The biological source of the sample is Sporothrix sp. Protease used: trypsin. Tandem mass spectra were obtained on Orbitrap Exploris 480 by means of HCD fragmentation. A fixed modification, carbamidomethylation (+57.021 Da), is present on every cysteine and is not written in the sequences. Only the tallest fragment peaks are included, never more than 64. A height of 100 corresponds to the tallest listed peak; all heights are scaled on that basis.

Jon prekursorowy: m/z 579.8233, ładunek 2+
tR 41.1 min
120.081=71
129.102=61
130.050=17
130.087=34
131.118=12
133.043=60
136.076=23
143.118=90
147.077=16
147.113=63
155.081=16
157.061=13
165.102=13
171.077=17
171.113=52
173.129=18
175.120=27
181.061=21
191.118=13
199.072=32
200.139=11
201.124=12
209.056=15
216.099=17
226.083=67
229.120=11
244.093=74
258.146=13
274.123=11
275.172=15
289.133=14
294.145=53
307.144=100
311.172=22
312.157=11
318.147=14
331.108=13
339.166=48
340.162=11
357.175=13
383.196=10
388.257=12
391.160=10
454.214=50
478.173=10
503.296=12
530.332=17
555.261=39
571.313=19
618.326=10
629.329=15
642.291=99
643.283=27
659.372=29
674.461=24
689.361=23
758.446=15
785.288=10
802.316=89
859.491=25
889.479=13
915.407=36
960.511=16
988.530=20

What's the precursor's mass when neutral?
Applying (m/z − 1.00728) × 2 yields 1157.632 Da.

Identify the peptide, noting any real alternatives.
AVETVEAAIQK, confident

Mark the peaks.
129.10,y1-18
130.09,y1-17
143.12,a2
147.11,y1
171.11,b2
258.15,y2-17
275.17,y2
383.20,b4-18
388.26,y3
530.33,y5
571.31,precursor-17^2
659.37,y6
758.45,y7
859.49,y8
988.53,y9

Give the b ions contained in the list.
b2.

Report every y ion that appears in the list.
y1, y2, y3, y5, y6, y7, y8 and y9.

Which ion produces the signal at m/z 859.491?
At m/z 859.491: y8, corresponding to the last 8 residues (TVEAAIQK), charge 1+.

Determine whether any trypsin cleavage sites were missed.
There are none.